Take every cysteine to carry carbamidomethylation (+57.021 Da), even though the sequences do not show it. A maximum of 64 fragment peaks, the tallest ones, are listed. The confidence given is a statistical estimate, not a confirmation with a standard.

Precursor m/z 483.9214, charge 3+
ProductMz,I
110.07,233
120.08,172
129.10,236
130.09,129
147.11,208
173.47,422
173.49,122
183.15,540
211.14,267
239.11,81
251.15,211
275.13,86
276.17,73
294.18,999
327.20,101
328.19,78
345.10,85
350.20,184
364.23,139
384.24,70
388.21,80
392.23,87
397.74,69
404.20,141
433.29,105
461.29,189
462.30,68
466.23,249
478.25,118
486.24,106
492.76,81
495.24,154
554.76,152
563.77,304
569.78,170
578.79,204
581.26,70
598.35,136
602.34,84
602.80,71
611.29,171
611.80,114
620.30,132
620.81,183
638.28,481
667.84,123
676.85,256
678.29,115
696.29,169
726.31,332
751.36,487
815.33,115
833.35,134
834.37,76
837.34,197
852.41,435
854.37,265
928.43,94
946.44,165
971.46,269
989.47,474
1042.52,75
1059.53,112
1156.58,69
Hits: {"PLLHHTLGDGDFK": "confident"}
Chemical formula: C66H100N18O19
Calculated monoisotopic mass: 1448.7412 Da
Precursor error: +0.8 ppm
Matched intensity: 69%
Order taken from the database: G10-D11
Peak annotations: 110.07: immonium H, 120.08: immonium F, 129.10: y1-H2O, 130.09: y1-NH3, 147.11: y1, 183.15: a2, 211.14: b2, 239.11: int. HT, 251.15: int. LH, 275.13: int. HH, 276.17: y2-H2O, 294.18: y2, 345.10: int. GDGD, 350.20: b6^2, 364.23: int. LLH, 388.21: int. LHH, 397.74: b7-H2O^2, 433.29: a4, 461.29: b4, 466.23: y4, 486.24: y9-H2O^2, 492.76: b9^2, 495.24: y9^2, 554.76: y10-H2O^2, 563.77: y10^2, 569.78: b11-H2O^2, 578.79: b11^2, 581.26: y5, 598.35: b5, 638.28: y6, 667.84: y12-H2O^2, 676.85: y12^2, 751.36: y7, 852.41: y8, 971.46: y9-H2O, 989.47: y9, 1156.58: b11

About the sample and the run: The sample comes from Schizosaccharomyces japonicus. The study asks which proteins stably or transiently associate with the nuclear poly(A)-binding protein Pab2 in fission yeast Schizosaccharomyces japonicus, as part of work on Pab2's role in centromeric heterochromatin. Biotinylated proteins from a strain expressing Pab2-TurboID were compared with those from the untagged parental strain. The sample: material: vegetative cells; genotype: Pab2-TurboID fusion; treatment: bait: Pab2-TurboID proximity labeling; extract: streptavidin enrichment of biotinylated proteins. Cleaved with trypsin. The measurements used Orbitrap Fusion as the mass spectrometer and HCD for fragmentation.